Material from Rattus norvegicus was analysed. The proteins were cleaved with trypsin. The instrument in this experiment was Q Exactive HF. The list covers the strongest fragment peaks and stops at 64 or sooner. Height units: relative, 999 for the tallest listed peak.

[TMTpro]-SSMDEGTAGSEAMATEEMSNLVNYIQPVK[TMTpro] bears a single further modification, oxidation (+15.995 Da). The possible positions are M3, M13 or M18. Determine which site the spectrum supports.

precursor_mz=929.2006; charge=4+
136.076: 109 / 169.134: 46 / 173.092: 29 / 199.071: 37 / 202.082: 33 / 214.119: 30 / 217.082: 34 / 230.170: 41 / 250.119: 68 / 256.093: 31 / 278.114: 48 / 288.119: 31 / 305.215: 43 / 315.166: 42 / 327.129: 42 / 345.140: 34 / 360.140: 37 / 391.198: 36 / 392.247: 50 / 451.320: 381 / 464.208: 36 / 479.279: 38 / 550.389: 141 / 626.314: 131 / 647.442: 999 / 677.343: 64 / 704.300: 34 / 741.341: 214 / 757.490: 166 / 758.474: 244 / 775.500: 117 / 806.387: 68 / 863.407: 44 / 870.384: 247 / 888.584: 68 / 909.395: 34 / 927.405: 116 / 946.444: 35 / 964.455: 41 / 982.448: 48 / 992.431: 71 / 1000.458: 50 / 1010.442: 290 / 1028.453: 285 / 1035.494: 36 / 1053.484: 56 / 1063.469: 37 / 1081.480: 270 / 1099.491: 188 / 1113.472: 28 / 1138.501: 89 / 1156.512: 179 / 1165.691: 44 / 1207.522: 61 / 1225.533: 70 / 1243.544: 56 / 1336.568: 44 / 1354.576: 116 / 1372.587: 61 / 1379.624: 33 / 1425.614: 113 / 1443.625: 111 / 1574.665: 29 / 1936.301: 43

The modification is on M3: [TMTpro]-SSM[Oxidation]DEGTAGSEAMATEEMSNLVNYIQPVK[TMTpro]. The ions b4 at 741.341, b5 at 870.384 and b7 at 1028.453 fit M3 and not M13. The modification must be on M3, not on M18, to fit b4 at 741.341, b5 at 870.384 and b7 at 1028.453.

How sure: very high
Annotated peaks:
| m/z | ion |
|---|---|
| 136.076 | Imm-Y |
| 173.092 | int(TA) |
| 199.071 | int(SE-H2O) |
| 202.082 | int(SN) |
| 214.119 | int(VN) |
| 217.082 | int(SE) |
| 250.119 | int(NY-CO) |
| 278.114 | int(NY) |
| 288.119 | int(EGT) |
| 305.215 | tag ion |
| 315.166 | int(SNL) |
| 345.140 | int(AGSE) |
| 360.140 | int(TEE) |
| 391.198 | int(NYI) |
| 392.247 | b1 |
| 451.320 | y1 |
| 479.279 | b2 |
| 550.389 | y2 |
| 626.314 | b3 |
| 647.442 | y3 |
| 677.343 | b4-CH4SO |
| 741.341 | b4 |
| 757.490 | y4-H2O |
| 758.474 | y4-NH3 |
| 775.500 | y4 |
| 806.387 | b5-CH4SO |
| 863.407 | b6-CH4SO |
| 870.384 | b5 |
| 888.584 | y5 |
| 909.395 | b6-H2O |
| 927.405 | b6 |
| 964.455 | b7-CH4SO |
| 1000.458 | a7 |
| 1010.442 | b7-H2O |
| 1028.453 | b7 |
| 1035.494 | b8-CH4SO |
| 1081.480 | b8-H2O |
| 1099.491 | b8 |
| 1138.501 | b9-H2O |
| 1156.512 | b9 |
| 1165.691 | y7 |
| 1225.533 | b10-H2O |
| 1243.544 | b10 |
| 1354.576 | b11-H2O |
| 1372.587 | b11 |
| 1379.624 | b12-CH4SO |
| 1425.614 | b12-H2O |
| 1443.625 | b12 |
| 1574.665 | b13 |